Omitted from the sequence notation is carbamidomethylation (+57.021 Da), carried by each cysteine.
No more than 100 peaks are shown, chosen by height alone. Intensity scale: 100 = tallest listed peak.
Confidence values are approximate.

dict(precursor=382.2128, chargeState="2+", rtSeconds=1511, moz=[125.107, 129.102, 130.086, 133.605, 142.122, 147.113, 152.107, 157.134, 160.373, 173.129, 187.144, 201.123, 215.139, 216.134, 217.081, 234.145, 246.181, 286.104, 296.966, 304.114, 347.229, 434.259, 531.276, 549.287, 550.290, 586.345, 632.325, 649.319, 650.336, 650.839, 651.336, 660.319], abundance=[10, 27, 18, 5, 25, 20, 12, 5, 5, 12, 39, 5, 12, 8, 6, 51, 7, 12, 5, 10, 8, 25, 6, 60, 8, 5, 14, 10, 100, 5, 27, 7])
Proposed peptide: LTDSISK (confidence 0.99)
Modifications: none | Theoretical neutral mass: 762.4123 Da | Share of listed intensity explained: 82% | Bond coverage: 6 of 6 | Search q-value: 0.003 | Termini: one end was not made by the enzyme
Matched peaks:
650.336 → y6
549.287 → y5
234.145 → y2
187.144 → a2
651.336 → y6 iso1
129.102 → y1-H2O
434.259 → y4
147.113 → y1
130.086 → y1-NH3
632.325 → y6-H2O
215.139 → b2
173.129 → int SI-CO
286.104 → int TDS-H2O
304.114 → int TDS
216.134 → y2-H2O
550.290 → y5 iso1
347.229 → y3
531.276 → y5-H2O
217.081 → int TD
201.123 → int SI

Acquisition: Protease used: trypsin. Note that the data were acquired on Orbitrap Exploris 480 with HCD fragmentation.